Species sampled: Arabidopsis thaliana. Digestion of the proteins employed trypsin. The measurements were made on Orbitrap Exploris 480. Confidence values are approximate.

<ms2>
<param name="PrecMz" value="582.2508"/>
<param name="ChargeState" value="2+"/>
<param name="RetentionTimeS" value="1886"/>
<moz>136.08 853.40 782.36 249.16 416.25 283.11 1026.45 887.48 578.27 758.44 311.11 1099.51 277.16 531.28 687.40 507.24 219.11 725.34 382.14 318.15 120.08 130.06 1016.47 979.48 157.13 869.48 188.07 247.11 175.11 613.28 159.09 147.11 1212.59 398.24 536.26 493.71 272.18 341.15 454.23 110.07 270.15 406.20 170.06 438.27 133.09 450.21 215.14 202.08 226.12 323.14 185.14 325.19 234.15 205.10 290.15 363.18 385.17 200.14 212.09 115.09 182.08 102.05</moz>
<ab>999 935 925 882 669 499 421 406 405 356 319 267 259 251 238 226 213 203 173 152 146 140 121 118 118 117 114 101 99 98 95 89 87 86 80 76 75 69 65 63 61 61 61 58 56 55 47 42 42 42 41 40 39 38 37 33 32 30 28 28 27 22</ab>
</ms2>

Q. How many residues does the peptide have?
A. Residue count: 11.

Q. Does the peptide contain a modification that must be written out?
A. Yes, the following: oxidation on M1.

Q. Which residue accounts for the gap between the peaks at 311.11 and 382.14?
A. Here the gap is 71.03, a match for alanine (A) with its residue mass of 71.04.

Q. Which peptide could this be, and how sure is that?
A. M(ox)YAGFAGSMGR
ID confidence: 0.99

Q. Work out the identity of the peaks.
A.
y3: 363.18
y4: 450.21
y5: 507.24
y6: 578.27
y7: 725.34
y8: 782.36
y9: 853.40
y10: 1016.47
b2: 311.11
b3: 382.14
b2-CH4SO: 247.11
b3-CH4SO: 318.15
a2: 283.11
GF internal: 205.10
FA internal: 219.11
imm. F: 120.08
imm. Y: 136.08

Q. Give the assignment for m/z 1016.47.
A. The peak at m/z 1016.47 belongs to y10, i.e. the last 10 residues (YAGFAGSMGR), charge 1+.

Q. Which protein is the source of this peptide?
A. Lectin-like protein At3g16530 (At3g16530, Q9LK72), residues 247 to 257 (shared; other genes: 5).

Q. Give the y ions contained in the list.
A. y3, y4, y5, y6, y7, y8, y9 and y10.